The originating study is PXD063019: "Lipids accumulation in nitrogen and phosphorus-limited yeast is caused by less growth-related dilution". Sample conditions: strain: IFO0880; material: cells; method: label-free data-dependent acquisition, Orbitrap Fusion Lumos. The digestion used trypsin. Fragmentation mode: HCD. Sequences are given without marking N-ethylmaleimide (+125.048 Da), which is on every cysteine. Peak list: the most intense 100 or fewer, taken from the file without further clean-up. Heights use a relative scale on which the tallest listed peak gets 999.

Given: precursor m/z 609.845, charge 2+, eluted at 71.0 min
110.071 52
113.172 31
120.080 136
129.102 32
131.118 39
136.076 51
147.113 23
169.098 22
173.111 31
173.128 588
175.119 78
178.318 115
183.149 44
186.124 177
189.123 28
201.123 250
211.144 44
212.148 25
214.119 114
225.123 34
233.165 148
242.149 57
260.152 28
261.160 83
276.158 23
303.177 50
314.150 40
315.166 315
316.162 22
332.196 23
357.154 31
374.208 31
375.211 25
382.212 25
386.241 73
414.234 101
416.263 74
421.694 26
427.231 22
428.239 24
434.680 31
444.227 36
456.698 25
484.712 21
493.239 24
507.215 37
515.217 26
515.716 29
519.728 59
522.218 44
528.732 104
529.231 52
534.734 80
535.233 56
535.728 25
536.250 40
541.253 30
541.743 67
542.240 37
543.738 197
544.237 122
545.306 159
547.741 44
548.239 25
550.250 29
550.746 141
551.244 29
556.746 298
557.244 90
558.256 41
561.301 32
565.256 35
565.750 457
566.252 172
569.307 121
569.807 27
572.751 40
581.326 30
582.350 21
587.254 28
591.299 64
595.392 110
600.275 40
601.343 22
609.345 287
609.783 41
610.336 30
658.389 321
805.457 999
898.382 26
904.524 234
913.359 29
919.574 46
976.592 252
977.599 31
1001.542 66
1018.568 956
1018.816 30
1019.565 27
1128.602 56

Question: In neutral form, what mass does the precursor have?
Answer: Mass (neutral) 1217.675 Da, computed as (m/z − 1.00728) × 2.

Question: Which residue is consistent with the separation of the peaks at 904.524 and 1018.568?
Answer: That is a gap of 114.044, so it matches asparagine (N) (residue mass 114.043).

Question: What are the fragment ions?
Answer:
y1	175.119
y2	303.177
y3	416.263
y4	545.306
y5	658.389
y6	805.457
y7	904.524
y8	1018.568
b2	201.123
b3	315.166
b4	414.234
b5	561.301
y8-17	1001.542
a2	173.128
a4	386.241
internal VN-28	186.124
internal VN	214.119
internal FL-28	233.165
internal LQ	242.149
internal FL	261.160
F immonium	120.080
y8 13C	1019.565

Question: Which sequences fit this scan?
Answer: TVNVFLELQR (near certain, 99%)

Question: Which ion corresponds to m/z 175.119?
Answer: That's y1 at m/z 175.119, in other words the last residue (R), charge 1+.

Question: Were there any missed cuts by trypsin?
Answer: No missed cleavages.

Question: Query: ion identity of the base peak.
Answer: Peak at m/z 805.457, assigned y6: the last 6 residues (FLELQR), charge 1+.